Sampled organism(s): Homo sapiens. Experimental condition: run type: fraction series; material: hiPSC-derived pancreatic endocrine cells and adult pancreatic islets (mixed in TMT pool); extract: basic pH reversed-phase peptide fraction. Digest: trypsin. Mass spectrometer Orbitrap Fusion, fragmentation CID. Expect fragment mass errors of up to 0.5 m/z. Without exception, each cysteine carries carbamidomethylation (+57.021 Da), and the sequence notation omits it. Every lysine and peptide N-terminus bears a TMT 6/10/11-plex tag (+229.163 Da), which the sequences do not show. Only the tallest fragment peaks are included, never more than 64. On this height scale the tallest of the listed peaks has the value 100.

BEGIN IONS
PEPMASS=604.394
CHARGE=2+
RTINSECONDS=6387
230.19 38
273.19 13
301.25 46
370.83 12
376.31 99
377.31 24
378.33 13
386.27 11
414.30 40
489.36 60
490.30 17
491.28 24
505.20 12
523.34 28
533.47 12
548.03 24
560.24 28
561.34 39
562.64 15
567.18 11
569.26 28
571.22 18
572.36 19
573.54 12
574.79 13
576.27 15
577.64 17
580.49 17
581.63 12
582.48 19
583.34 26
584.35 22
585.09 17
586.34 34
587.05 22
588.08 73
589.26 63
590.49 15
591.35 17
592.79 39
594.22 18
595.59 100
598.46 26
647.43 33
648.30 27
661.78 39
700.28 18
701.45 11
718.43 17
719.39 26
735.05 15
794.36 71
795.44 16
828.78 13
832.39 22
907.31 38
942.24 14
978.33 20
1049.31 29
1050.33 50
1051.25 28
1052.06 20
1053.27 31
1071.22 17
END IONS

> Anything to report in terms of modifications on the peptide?
Modifications to report: none.

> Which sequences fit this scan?
AIFSALK, 99%

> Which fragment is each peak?
273.19 a1 | 301.25 b1 | 376.31 y1 | 377.31 y1 13C | 386.27 a2 | 414.30 b2 | 489.36 y2 | 490.30 y2 13C | 560.24 y3 | 561.34 b3 | 595.59 parent-H2O++ | 647.43 y4 | 719.39 b5 | 794.36 y5 | 795.44 y5 13C | 832.39 b6

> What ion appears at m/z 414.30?
The ion observed at m/z 414.30 is b2. It represents the first 2 residues (AI), charge 1+.

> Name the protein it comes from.
Centrosomal protein of 57 kDa (CEP57, Q86XR8), residues 68 to 74.